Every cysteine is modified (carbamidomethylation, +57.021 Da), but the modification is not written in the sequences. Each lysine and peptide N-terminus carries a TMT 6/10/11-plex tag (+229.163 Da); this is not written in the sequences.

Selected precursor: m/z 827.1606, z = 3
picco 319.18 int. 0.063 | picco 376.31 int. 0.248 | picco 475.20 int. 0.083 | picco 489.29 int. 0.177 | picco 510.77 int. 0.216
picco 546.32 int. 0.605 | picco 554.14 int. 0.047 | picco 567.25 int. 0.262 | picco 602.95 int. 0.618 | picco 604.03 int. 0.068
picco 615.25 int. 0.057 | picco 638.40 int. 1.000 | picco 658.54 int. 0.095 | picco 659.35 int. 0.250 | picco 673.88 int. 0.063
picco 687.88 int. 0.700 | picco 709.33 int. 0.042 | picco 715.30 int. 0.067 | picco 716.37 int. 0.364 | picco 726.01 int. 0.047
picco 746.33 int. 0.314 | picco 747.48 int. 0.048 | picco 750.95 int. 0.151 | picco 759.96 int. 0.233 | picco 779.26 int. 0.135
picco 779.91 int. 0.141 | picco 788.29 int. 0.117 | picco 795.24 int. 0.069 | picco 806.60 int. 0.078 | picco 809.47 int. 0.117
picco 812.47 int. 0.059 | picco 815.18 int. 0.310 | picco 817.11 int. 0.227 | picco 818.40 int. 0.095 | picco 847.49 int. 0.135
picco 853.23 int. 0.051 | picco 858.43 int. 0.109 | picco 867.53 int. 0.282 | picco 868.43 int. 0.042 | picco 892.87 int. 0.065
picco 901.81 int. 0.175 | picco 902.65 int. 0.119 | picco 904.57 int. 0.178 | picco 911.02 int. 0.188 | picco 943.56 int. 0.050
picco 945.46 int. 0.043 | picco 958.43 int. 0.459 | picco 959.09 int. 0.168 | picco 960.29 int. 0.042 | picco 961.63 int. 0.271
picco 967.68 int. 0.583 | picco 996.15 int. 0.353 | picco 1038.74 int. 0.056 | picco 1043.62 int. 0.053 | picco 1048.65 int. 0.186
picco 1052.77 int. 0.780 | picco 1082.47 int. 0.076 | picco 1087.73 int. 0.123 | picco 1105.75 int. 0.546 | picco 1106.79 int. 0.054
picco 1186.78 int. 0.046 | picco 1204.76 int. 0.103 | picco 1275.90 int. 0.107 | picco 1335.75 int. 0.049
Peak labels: 376.31 = y1, 475.20 = b6²⁺, 489.29 = y2, 510.77 = b7²⁺, 546.32 = y3, 567.25 = b8²⁺, 602.95 = y11²⁺ or b9²⁺, 638.40 = y12²⁺ or b10²⁺, 659.35 = y4, 673.88 = y13²⁺, 687.88 = b11²⁺, 716.37 = b12²⁺, 746.33 = y5, 747.48 = y5 M+1, 750.95 = b13-H2O²⁺, 759.96 = b13²⁺, 779.91 = b14-NH3²⁺ or b14-H2O²⁺, 788.29 = b14²⁺, 812.47 = b5, 817.11 = b15²⁺, 847.49 = y6, 858.43 = b16-H2O²⁺, 867.53 = b16²⁺, 904.57 = y7, 911.02 = b17²⁺, 943.56 = y8-H2O, 961.63 = y8, 967.68 = b18²⁺, 996.15 = b19²⁺, 1043.62 = b20-H2O²⁺, 1048.65 = y9, 1052.77 = b20²⁺, 1105.75 = y10, 1106.79 = y10 M+1, 1204.76 = y11 or b9, 1275.90 = y12 or b10
Proposed peptide: LVQIEHALAAVGSGGTSLGIK (0.99)
PTMs: only the fixed ones | Theoretical neutral mass: 2478.4576 Da | Error: +1.0 ppm | Intensity explained: 78% | Source protein: Proteasome subunit alpha type (PAPYR_948, A0ABQ8UUW4) | Location: 19-39 | Neutral mass: 2478.460 Da | Order not shown by the fragments: L1-E5, A9-V11

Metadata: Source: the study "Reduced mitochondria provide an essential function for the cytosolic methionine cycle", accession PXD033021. Species: Paratrimastix pyriformis. Sample conditions: material: cells; tmt channels: differential centrifugation subcellular fractions (LOPIT). Digest: trypsin. For these measurements the instrument was Orbitrap Fusion and fragmentation was done by CID. Expect fragment mass errors of up to 0.5 m/z.